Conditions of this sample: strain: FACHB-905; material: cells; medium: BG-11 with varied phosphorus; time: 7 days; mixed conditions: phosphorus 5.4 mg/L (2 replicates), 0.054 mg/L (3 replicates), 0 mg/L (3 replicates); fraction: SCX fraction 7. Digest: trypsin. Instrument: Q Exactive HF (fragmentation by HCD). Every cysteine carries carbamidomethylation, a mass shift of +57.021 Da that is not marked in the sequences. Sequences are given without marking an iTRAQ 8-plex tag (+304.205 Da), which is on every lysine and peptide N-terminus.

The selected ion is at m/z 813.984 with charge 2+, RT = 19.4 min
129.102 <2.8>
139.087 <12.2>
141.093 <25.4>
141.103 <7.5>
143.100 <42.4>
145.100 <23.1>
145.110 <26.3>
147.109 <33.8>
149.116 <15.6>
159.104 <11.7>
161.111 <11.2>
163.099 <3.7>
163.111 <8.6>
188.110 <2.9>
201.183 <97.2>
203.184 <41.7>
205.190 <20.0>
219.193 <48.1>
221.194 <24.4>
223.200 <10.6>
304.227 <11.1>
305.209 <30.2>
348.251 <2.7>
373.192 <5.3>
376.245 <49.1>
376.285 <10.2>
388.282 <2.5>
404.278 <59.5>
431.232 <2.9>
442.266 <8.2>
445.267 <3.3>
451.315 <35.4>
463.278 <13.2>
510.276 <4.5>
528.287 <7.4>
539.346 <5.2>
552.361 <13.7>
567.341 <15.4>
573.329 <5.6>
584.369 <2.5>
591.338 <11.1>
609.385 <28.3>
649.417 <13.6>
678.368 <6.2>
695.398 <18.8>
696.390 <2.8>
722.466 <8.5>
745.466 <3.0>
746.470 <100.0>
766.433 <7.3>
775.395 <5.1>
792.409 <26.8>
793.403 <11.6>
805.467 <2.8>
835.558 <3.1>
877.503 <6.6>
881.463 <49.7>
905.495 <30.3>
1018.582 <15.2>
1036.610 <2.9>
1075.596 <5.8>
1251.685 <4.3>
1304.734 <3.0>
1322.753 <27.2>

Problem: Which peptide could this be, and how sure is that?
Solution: ASQSNLIGTK
Match confidence: 99%

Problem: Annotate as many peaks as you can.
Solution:
ion	m/z
b1+	376.245
y1+	451.315
b6+	905.495
intact tag	305.209
y3+	609.385
b5+	792.409
b7+	1018.582
y2+	552.361
b2+	463.278
b3+	591.338
y4+	722.466
a6+	877.503
b4+	678.368
b8+	1075.596
b3-H2O+	573.329
b2-H2O+	445.267
y5+	835.558
y7+	1036.610
precursor-NH3++	805.467
a1+	348.251